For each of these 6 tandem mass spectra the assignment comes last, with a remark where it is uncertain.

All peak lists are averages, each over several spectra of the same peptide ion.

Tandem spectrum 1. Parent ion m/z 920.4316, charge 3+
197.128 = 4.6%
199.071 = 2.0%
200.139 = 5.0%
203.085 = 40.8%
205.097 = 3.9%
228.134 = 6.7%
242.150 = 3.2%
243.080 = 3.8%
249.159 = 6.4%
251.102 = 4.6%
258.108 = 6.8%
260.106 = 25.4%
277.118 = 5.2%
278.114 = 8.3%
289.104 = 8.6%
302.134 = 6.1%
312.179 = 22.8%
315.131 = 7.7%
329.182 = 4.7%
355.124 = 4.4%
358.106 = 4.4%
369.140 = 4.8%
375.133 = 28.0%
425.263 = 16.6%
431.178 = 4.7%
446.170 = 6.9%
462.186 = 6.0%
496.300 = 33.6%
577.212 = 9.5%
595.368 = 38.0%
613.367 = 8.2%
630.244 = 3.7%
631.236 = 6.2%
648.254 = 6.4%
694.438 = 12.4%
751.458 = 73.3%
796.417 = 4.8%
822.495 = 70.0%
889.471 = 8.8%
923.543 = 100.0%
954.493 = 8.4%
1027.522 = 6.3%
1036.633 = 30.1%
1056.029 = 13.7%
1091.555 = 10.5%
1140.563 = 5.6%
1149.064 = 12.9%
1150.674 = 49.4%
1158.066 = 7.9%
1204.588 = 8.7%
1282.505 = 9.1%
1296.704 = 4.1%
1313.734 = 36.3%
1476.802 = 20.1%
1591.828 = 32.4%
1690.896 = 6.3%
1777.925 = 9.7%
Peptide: AMMQ[Deamidated]DAGFESVDYYNLTAGVVALHR (prob. 99%)
Modified residues: deamidation on Q4 | Calculated mass: 2758.2731 Da | Matched intensity: 79% | Bond coverage: 20 of 24 | Protein's organism: Escherichia coli | Residues whose order the peaks leave open: A1-M2, M3-Q4, F8-E9, H24-R25
Fragment ions:
m/z 200.139: int NL-CO
m/z 203.085: b2
m/z 205.097: int GF
m/z 228.134: int NL
m/z 277.118: int FE
m/z 278.114: int YN
m/z 302.134: int SVD
m/z 312.179: y2
m/z 329.182: int NLT
m/z 425.263: y3
m/z 431.178: int ESVD
m/z 496.300: y4
m/z 595.368: y5
m/z 694.438: y6
m/z 751.458: y7
m/z 796.417: y14^2
m/z 822.495: y8
m/z 889.471: y16^2
m/z 923.543: y9
m/z 1027.522: y18^2
m/z 1036.633: y10
m/z 1056.029: y19^2
m/z 1091.555: y20^2
m/z 1149.064: y21^2
m/z 1150.674: y11
m/z 1204.588: y22-H2O^2
m/z 1296.704: y12-NH3
m/z 1313.734: y12
m/z 1476.802: y13
m/z 1591.828: y14
m/z 1690.896: y15
m/z 1777.925: y16

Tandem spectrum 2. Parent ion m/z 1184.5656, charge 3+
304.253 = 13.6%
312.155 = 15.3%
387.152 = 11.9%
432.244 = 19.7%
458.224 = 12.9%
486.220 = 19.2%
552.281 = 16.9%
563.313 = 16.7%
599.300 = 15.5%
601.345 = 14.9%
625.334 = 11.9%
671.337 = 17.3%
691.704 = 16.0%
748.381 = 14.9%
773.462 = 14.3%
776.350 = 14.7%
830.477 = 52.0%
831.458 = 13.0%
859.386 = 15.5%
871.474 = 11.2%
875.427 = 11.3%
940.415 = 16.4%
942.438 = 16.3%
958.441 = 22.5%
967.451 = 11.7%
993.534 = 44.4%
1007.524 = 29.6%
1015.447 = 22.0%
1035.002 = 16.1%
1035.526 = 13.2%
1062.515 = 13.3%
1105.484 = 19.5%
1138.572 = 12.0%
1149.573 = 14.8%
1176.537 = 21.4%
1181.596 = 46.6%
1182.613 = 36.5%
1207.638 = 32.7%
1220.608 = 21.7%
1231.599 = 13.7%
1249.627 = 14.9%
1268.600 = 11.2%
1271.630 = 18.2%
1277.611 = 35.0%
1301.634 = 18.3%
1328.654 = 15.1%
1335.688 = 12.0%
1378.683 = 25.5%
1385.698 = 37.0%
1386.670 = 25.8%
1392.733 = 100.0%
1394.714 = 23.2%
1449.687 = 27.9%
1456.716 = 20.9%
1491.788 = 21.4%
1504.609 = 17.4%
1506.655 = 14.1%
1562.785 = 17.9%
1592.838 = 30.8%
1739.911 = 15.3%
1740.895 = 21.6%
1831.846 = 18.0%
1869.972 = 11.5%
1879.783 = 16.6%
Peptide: AADEVIALTDN[Deamidated]C[Carbamidomethyl]LYGIFNNAGFGMYGPLSTISR (prob. 35%); or AADEVIALTDNC[Carbamidomethyl]LYGIFN[Deamidated]NAGFGMYGPLSTISR (prob. 30%); or AADEVIALTDNC[Carbamidomethyl]LYGIFNN[Deamidated]AGFGMYGPLSTISR (prob. 25%)
The fragments leave the site open.
Protein's organism: Escherichia coli
Fragment ions (top candidate):
m/z 387.152: b4
m/z 458.224: a5
m/z 486.220: b5
m/z 563.313: y5
m/z 599.300: b6
m/z 773.462: y7
m/z 830.477: y8
m/z 993.534: y9
m/z 1181.596: y11
m/z 1182.613: y11 M+1
m/z 1268.600: y23-NH3^2
m/z 1328.654: y12
m/z 1385.698: y13
m/z 1456.716: y14
m/z 1831.846: y17

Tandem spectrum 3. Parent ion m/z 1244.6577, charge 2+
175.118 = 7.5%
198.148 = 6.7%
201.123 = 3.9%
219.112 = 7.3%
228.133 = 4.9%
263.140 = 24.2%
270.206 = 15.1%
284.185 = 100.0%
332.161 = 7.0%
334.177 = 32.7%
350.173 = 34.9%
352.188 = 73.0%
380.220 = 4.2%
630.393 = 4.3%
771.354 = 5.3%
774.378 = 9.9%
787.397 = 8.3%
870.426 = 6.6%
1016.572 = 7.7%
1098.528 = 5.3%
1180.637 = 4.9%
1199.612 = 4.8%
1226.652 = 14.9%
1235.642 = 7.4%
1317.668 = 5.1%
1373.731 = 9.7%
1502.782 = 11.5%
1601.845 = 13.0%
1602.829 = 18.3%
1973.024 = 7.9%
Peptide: AFVQAGAEIVEGNSVWQSEIILK (prob. 90%)
Modified residues: none | Calculated mass: 2487.3009 Da | Matched intensity: 20% | Bond coverage: 6 of 22 | Protein's organism: Escherichia coli | Residues whose order the peaks leave open: A1-F2, V3-E8, G12-V15, W16-K23
Fragment ions:
m/z 219.112: b2
m/z 774.378: b8
m/z 870.426: b9-NH3
m/z 1016.572: y8
m/z 1235.642: precursor-H2O^2
m/z 1373.731: y12
m/z 1502.782: y13
m/z 1601.845: y14
m/z 1602.829: y14 M+1

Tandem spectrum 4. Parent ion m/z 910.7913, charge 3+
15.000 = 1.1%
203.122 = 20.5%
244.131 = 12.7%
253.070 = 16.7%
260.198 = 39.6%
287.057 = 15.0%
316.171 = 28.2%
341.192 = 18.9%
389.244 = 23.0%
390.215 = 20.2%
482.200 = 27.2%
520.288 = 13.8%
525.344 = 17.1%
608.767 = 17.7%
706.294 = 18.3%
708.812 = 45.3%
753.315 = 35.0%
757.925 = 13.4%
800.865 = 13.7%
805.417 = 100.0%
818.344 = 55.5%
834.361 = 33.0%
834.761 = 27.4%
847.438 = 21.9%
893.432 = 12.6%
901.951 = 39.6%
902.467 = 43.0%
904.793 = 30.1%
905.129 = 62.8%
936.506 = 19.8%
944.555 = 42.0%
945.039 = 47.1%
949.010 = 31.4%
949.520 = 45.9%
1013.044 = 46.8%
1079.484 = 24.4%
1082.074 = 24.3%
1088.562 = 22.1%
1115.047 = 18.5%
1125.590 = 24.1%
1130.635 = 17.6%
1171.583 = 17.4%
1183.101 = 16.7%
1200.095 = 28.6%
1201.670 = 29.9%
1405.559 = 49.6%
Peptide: AGTHDSHGAPLGDAEIALTREQLGWK (prob. 90%)
Modified residues: none | Calculated mass: 2729.3521 Da | Matched intensity: 34% | Bond coverage: 8 of 25 | Protein's organism: Escherichia coli | Residues whose order the peaks leave open: A1-D5, S6-H7, G8-A9, P10-D13, A14-E15, L18-L23, G24-K26
Fragment ions:
m/z 390.215: y3
m/z 482.200: b5
m/z 608.767: b13^2
m/z 706.294: b7
m/z 708.812: b15^2
m/z 757.925: y13^2
m/z 800.865: b17^2
m/z 834.361: b9
m/z 904.793: precursor-H2O^3
m/z 905.129: precursor-NH3^3
m/z 949.010: y17^2
m/z 949.520: y17^2 M+1
m/z 1013.044: y19^2
m/z 1130.635: y9
m/z 1201.670: y10

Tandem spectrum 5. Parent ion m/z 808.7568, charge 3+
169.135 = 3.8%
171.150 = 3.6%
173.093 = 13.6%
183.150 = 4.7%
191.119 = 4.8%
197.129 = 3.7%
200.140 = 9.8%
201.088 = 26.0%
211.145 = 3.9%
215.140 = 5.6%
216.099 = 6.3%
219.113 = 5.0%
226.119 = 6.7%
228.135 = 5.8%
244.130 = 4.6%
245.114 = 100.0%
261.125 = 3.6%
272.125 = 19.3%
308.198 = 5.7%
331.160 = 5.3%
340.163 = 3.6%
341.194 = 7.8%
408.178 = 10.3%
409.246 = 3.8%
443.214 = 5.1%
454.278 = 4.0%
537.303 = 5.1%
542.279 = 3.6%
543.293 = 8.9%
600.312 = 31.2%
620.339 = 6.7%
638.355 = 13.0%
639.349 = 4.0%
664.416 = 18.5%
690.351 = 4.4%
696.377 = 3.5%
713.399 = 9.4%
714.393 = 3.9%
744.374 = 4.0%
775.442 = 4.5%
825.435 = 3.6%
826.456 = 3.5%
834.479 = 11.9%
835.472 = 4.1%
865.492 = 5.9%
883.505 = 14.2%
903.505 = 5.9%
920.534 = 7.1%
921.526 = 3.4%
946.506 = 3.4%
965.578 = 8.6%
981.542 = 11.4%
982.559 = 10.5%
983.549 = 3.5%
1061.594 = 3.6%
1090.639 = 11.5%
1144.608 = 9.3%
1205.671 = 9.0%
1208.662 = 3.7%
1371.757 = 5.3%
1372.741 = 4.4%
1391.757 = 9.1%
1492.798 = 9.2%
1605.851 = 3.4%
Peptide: AEAFLN[Deamidated]TALTWDGIQQPLLGHK (prob. 99%)
Modified residues: deamidation on N6 | Calculated mass: 2423.2485 Da | Matched intensity: 28% | Bond coverage: 10 of 21 | Residues whose order the peaks leave open: A1-E2, F4-L9, G13-I14, P17-L18, G20-K22
Fragment ions:
m/z 173.093: a2
m/z 201.088: b2
m/z 244.130: a3
m/z 272.125: b3
m/z 341.194: y3
m/z 454.278: y4
m/z 664.416: y6
m/z 696.377: y12^2
m/z 775.442: y7-NH3
m/z 903.505: y8-NH3
m/z 920.534: y8
m/z 921.526: y8 M+1
m/z 1090.639: y10
m/z 1205.671: y11
m/z 1391.757: y12
m/z 1492.798: y13

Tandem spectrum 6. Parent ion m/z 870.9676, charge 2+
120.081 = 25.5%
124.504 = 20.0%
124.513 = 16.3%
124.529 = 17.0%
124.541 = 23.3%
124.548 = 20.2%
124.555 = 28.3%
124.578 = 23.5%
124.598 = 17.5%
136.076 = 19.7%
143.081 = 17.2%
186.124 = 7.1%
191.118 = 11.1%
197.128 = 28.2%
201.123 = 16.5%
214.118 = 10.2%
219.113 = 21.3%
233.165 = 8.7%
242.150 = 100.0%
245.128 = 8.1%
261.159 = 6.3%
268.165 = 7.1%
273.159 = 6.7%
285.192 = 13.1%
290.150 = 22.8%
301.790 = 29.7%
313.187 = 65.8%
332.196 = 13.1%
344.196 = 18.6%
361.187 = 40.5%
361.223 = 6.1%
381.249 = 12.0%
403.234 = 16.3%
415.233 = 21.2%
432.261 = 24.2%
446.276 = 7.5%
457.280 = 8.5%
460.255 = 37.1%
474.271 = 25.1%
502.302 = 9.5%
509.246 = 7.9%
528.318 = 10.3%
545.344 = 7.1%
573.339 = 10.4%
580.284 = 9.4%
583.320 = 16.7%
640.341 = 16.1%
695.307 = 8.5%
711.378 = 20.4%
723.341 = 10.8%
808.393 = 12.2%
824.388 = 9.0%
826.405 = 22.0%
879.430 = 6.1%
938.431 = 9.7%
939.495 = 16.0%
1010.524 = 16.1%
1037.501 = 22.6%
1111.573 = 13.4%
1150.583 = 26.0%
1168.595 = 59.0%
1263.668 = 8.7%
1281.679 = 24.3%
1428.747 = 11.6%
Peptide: AAVAFLGTAIDAGHTNVL (prob. 99%)
Modified residues: none | Calculated mass: 1739.9206 Da | Matched intensity: 53% | Bond coverage: 12 of 17 | Protein's organism: Escherichia coli | Residues whose order the peaks leave open: H14-L18
Fragment ions:
m/z 120.081: immonium F
m/z 143.081: b2
m/z 186.124: int NV-CO
m/z 191.118: int AF-CO
m/z 214.118: int NV
m/z 219.113: int AF
m/z 233.165: int FL-CO
m/z 242.150: b3
m/z 261.159: int FL
m/z 285.192: a4
m/z 313.187: b4
m/z 332.196: int AFL
m/z 432.261: a5
m/z 460.255: b5
m/z 545.344: a6
m/z 573.339: b6
m/z 583.320: y5
m/z 640.341: y6
m/z 711.378: y7
m/z 808.393: y8-H2O
m/z 826.405: y8
m/z 939.495: y9
m/z 1010.524: y10
m/z 1111.573: y11
m/z 1150.583: y12-H2O
m/z 1168.595: y12
m/z 1263.668: y13-H2O
m/z 1281.679: y13
m/z 1428.747: y14

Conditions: Organism of origin: Escherichia coli. Fragmentation | HCD.